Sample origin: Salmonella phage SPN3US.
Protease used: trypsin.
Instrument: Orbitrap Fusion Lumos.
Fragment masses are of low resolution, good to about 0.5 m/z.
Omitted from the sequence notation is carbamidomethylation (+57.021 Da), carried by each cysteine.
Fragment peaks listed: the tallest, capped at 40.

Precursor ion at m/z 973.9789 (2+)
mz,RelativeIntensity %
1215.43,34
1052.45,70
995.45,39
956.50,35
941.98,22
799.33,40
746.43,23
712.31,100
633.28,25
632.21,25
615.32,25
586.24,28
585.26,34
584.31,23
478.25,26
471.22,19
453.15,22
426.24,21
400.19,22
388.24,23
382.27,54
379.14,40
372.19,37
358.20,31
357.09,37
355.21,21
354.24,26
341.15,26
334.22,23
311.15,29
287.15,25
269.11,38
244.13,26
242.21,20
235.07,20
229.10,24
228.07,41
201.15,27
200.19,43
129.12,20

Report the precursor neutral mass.
Neutral mass: 1945.943 Da; formula: (m/z − 1.00728) × 2.

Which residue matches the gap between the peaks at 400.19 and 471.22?
The interval measures 71.03 and matches alanine (A), residue mass 71.04.

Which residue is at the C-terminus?
The residue is lysine (K).

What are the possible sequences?
AGASLATCYGPVSPHVMTK
Conf.: 99%

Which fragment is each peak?
b2+ or y1-H2O+ (129.12) | b3+ (200.19) | b4-H2O+ (269.11) | b4+ (287.15) | a5+ (372.19) | y3+ (379.14) | b5+ (400.19) | b6-H2O+ (453.15) | b6+ (471.22) | y4+ (478.25) | y5+ (615.32) | y6+ (712.31) | y7+ (799.33) | y9+ (995.45) | y10+ (1052.45) | y11+ (1215.43)

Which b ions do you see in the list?
b3, b4, b5 and b6.